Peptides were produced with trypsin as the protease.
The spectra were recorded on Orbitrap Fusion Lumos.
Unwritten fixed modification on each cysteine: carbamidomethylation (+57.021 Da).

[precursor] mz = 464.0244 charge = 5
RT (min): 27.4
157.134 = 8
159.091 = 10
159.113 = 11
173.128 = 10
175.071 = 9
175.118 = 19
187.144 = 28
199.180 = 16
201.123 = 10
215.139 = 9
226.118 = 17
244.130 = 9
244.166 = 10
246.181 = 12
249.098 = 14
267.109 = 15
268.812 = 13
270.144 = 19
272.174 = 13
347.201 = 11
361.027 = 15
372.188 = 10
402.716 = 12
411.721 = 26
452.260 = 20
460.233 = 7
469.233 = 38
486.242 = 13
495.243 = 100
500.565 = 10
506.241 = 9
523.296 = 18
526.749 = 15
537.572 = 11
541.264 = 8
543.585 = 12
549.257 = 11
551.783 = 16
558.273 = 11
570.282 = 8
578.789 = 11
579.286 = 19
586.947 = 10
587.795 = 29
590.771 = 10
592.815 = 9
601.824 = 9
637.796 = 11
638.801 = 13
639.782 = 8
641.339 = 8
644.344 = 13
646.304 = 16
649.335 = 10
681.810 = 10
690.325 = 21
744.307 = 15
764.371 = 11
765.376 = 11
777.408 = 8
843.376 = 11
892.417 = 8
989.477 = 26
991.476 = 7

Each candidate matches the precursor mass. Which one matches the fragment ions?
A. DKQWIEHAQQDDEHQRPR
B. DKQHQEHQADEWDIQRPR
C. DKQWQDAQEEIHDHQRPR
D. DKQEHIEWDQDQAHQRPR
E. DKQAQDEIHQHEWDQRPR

Option A.

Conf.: secure
Annotation: 159.091 = immonium W | 175.118 = y1 | 226.118 = b2-H2O | 244.130 = b2 | 272.174 = y2 | 347.201 = y5++ | 372.188 = b3 | 402.716 = y6-H2O++ | 411.721 = y6++ | 460.233 = b7-H2O++ | 469.233 = b7++ | 506.241 = y12+++ | 526.749 = y8++ | 549.257 = y13+++ | 558.273 = b4 | 586.947 = y14+++ | 590.771 = y9++ | 646.304 = y10-NH3++ | 681.810 = b11-NH3++ | 690.325 = b11++ | 991.476 = b8-NH3